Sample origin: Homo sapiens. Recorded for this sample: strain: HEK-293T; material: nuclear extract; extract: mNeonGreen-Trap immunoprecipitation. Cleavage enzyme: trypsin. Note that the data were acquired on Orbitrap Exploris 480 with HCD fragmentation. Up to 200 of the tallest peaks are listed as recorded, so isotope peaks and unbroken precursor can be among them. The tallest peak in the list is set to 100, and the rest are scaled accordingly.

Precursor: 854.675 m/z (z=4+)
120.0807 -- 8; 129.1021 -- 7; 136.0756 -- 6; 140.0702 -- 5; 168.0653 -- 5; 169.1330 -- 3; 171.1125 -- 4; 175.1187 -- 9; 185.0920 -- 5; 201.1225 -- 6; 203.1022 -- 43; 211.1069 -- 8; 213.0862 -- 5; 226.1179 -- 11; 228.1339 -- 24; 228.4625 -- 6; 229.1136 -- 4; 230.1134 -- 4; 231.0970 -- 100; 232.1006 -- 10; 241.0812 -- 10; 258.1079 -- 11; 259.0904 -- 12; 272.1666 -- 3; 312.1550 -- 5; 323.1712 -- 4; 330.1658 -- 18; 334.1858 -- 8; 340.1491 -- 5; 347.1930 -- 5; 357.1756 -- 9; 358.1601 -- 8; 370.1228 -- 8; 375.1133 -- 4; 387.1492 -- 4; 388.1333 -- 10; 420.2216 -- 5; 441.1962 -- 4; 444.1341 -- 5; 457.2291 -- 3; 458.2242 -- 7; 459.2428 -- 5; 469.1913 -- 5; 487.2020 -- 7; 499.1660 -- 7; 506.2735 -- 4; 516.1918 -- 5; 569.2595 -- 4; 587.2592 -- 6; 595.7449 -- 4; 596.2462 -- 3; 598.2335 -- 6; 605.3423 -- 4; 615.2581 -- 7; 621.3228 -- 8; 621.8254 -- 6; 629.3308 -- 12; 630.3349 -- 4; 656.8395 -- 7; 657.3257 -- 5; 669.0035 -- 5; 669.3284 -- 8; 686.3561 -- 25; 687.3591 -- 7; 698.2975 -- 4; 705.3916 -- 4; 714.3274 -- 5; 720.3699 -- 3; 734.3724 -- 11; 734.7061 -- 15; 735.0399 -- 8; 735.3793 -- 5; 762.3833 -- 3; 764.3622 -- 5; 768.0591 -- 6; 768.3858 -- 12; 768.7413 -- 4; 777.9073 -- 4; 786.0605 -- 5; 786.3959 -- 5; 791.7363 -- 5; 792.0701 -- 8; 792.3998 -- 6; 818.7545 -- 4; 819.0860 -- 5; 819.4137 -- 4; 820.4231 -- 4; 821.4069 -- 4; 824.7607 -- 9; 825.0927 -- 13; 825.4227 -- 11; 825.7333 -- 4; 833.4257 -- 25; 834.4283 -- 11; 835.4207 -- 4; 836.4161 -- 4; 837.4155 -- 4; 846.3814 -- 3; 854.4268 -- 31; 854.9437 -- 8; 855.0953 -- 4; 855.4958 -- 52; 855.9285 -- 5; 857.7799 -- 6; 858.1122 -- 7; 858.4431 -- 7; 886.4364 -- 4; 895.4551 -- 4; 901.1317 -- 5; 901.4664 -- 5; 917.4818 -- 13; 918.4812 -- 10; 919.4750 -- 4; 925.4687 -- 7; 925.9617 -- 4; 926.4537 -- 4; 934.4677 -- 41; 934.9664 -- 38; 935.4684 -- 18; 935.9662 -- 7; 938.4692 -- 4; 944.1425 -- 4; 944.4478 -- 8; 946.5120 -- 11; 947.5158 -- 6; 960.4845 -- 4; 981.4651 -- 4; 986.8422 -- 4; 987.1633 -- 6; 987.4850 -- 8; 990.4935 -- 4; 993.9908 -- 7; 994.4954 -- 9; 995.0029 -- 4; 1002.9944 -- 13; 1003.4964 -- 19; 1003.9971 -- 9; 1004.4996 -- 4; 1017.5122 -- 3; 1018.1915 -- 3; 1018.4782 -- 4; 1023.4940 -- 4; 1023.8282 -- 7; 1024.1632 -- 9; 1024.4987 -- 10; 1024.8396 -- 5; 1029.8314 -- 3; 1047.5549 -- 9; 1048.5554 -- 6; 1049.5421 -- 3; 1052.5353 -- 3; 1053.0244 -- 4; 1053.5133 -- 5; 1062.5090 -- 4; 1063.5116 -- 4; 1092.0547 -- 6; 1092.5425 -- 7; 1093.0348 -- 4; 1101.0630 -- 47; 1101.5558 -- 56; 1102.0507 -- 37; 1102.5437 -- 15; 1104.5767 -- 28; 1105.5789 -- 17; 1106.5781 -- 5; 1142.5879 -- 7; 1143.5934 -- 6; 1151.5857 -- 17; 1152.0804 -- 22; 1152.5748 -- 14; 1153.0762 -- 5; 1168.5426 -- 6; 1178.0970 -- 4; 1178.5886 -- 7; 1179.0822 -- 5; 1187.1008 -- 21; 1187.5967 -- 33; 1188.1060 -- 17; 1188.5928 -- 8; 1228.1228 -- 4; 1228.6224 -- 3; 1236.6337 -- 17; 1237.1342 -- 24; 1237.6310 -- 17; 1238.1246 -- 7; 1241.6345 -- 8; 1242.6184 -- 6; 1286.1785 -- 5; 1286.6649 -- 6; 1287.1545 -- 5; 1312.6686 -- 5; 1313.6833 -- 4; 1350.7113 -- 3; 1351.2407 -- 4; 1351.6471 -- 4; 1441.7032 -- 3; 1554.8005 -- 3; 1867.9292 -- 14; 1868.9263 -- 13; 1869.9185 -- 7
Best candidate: TEVQEEEVVATPVHPTDLEAHGTLFGPGQATR, probability 0.99
Molecular formula: C148H231N41O52
Calculated mass: 3414.6692 Da
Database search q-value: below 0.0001
Taxon: Homo sapiens
What each peak is:
m/z 231.10: b2
m/z 1101.56: y21^2 13C
m/z 1101.06: y21^2
m/z 203.10: a2
m/z 934.47: y18^2
m/z 934.97: y18^2 13C
m/z 1102.05: y21^2 13C2
m/z 1187.60: y23^2 13C
m/z 1104.58: y11
m/z 833.43: y8
m/z 686.36: y7
m/z 1237.13: y24^2 13C
m/z 228.13: VQ internal
m/z 1152.08: y22^2 13C
m/z 1187.10: y23^2
m/z 1003.50: y19^2 13C
m/z 935.47: y18^2 13C2
m/z 330.17: b3
m/z 1237.63: y24^2 13C2
m/z 1236.63: y24^2
m/z 1188.11: y23^2 13C2
m/z 1151.59: y22^2
m/z 1105.58: y11 13C
m/z 1102.54: y21^2 13C3
m/z 734.71: y21^3 13C
m/z 1152.57: y22^2 13C2
m/z 1867.93: y18
m/z 1002.99: y19^2
m/z 825.09: y24^3 13C
m/z 1868.93: y18 13C
m/z 259.09: EE internal
m/z 629.33: y6
m/z 825.42: y24^3 13C2
m/z 946.51: y9
m/z 734.37: y21^3
m/z 834.43: y8 13C
m/z 258.11: QE internal
m/z 241.08: EE-18 internal
m/z 388.13: EEE internal
m/z 232.10: b2 13C
m/z 1004.00: y19^2 13C2
m/z 357.18: EVQ internal
m/z 1047.55: y10
m/z 994.50: y19-18^2 13C
m/z 175.12: y1
m/z 824.76: y24^3
m/z 370.12: EEE-18 internal
m/z 792.07: y23^3 13C
m/z 735.04: y21^3 13C2
m/z 358.16: EEV internal
m/z 621.32: y12^2
m/z 120.08: F immonium
m/z 334.19: PVH internal
m/z 669.33: y7-17
m/z 1241.63: y12
m/z 1142.59: y22-18^2
m/z 1238.12: y24^2 13C3
m/z 858.44: y25^3 13C2
m/z 1178.59: y23-17^2
m/z 935.97: y18^2 13C3
m/z 458.22: b4
m/z 1869.92: y18 13C2
m/z 993.99: y19-18^2
m/z 487.20: EEEV internal
m/z 687.36: y7 13C
m/z 1092.54: y21-17^2
m/z 858.11: y25^3 13C
m/z 925.47: y18-18^2
m/z 656.84: y13^2
m/z 587.26: b5
m/z 1048.56: y10 13C
m/z 768.06: y22^3
m/z 1092.05: y21-18^2
m/z 792.40: y23^3 13C2
m/z 947.52: y9 13C
m/z 621.83: y12^2 13C
m/z 857.78: y25^3
m/z 791.74: y23^3
m/z 516.19: QEEE internal
m/z 1286.18: y25^2
m/z 213.09: b2-18
m/z 1153.08: y22^2 13C3
m/z 669.00: y19^3
m/z 312.16: b3-18
m/z 1179.08: y23-17^2 13C
m/z 1106.58: y11 13C2
m/z 1312.67: y13
m/z 735.38: y21^3 13C3
m/z 340.15: EEV-18 internal
m/z 387.15: QEE internal
m/z 1178.10: y23-18^2
m/z 1228.12: y24-17^2
m/z 995.00: y19-18^2 13C2
m/z 441.20: b4-17
m/z 630.33: y6 13C
m/z 1004.50: y19^2 13C3
m/z 1093.03: y21-17^2 13C
m/z 569.26: b5-18
m/z 777.91: y15^2
m/z 1313.68: y13 13C
m/z 835.42: y16^2
m/z 698.30: b6-18
m/z 171.11: VA internal
m/z 230.11: QE-28 internal
m/z 1228.62: y24-17^2 13C
m/z 1554.80: y15
m/z 1052.54: y20^2
m/z 1441.70: y14
m/z 457.23: EEVV internal